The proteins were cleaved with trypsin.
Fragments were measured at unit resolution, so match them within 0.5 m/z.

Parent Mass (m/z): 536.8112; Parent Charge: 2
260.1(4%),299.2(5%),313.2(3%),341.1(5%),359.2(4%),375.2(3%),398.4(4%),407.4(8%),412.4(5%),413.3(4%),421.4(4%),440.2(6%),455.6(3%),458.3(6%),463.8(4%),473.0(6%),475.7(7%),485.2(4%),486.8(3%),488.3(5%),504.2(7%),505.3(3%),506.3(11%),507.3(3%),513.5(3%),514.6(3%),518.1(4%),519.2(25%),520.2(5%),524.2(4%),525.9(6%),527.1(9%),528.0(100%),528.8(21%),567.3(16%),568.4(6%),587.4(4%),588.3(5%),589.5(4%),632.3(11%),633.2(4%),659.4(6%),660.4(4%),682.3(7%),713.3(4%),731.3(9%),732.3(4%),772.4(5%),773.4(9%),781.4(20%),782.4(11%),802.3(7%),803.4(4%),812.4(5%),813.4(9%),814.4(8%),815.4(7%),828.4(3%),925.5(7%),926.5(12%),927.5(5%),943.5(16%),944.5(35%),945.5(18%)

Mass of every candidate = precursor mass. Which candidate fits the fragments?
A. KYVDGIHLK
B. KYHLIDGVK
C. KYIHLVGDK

Selected: A, KYVDGIHLK. Matching b and y ions: 11 for A, 5 for B and 5 for C.

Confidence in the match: 0.99
Marked peaks: 260.1 is y2, 488.3 is b4-H2O, 506.3 is b4, 507.3 is b4 iso1, 528.0 is precursor-H2O++, 567.3 is y5, 568.4 is y5 iso1, 659.4 is b6-NH3, 682.3 is y6, 781.4 is y7, 782.4 is y7 iso1, 813.4 is b7, 926.5 is b8, 944.5 is y8, 945.5 is y8 iso1